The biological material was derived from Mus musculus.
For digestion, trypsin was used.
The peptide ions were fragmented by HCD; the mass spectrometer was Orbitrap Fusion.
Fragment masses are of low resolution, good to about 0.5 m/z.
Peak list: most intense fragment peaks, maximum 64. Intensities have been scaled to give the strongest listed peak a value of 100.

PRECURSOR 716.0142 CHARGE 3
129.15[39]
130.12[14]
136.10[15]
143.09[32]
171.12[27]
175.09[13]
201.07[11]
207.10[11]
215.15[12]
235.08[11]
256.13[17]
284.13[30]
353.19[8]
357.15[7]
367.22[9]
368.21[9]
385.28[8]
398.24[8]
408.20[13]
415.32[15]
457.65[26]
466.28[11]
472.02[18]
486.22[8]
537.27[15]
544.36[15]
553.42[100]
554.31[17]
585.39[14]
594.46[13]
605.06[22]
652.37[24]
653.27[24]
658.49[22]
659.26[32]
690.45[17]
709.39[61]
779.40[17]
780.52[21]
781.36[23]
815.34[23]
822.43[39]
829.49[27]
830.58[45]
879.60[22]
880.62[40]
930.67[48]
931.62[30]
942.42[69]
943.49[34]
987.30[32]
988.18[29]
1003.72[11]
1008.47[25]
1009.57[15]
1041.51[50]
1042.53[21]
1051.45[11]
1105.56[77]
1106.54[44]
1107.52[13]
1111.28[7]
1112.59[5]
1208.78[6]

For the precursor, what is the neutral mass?
2145.021 Da, i.e. (m/z − 1.00728) × 3.

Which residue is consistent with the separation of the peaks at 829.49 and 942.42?
The gap equals 112.93 and corresponds to leucine or isoleucine (L/I), which has a residue mass of 113.08.

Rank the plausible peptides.
- YQGHVEDLVPWIDECKSK - 99%

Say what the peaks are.
y6 709.39
y7 822.43
y8 1008.47
y9 1105.56
y9^2+ 553.42
y11^2+ 659.26
y13^2+ 781.36
b4 486.22
b5 585.39
b7 829.49
b7^2+ 415.32
b8 942.42
b8^2+ 472.02
b9 1041.51
y1-18 129.15
y9-18^2+ 544.36
imm(Y) 136.10
b8 isotope 943.49
y8 isotope 1009.57
b9 isotope 1042.53
y9 isotope 1106.54

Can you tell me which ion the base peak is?
mz=553.42; ion=y9^2+; description=the last 9 residues (PWIDECKSK), charge 2+